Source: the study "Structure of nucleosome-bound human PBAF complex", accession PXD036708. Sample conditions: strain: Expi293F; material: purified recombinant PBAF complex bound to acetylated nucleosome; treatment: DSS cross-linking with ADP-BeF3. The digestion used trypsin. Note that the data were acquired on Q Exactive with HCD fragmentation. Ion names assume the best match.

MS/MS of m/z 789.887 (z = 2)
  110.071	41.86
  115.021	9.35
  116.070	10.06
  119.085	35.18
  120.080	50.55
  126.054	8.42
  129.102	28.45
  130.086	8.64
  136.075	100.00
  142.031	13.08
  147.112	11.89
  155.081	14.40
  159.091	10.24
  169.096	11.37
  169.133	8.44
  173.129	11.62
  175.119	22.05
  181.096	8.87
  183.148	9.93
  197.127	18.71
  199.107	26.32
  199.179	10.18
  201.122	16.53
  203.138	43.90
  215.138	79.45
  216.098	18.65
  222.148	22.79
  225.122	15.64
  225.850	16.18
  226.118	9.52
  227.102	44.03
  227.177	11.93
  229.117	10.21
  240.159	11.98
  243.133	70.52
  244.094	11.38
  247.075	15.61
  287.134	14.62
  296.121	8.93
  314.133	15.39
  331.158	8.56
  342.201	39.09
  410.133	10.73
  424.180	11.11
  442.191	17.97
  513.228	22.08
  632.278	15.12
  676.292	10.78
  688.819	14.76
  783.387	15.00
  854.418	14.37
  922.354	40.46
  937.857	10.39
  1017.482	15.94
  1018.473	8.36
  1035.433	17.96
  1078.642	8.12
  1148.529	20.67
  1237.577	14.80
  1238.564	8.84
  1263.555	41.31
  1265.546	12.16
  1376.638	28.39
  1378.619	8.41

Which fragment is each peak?
136.075	imm. Y
203.138	y2
215.138	a2
225.122	b2-H2O
243.133	b2
287.134	int(SQA)
296.121	int(PES-H2O)
314.133	int(PES)
342.201	b3
442.191	int(PESQ)
513.228	int(PESQA)
676.292	int(PESQAY)
783.387	b7
854.418	b8
1017.482	b9
1148.529	b10
1237.577	y11
1263.555	b11
1376.638	b12

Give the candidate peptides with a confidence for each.
1. ELVPESQAYMDLLA (prob. 99%)

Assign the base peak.
The peak at m/z 136.075 is the ion imm. Y, which here means the immonium ion of tyrosine.

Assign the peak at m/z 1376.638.
m/z 1376.638 represents b12, namely the first 12 residues (ELVPESQAYMDL), charge 1+.

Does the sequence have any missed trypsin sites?
No missed sites.

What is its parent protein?
SWI/SNF-related matrix-associated actin-dependent regulator of chromatin subfamily D member 1 (SMARCD1, Q96GM5), residues 139 to 152 (other genes whose proteins hold it: 2).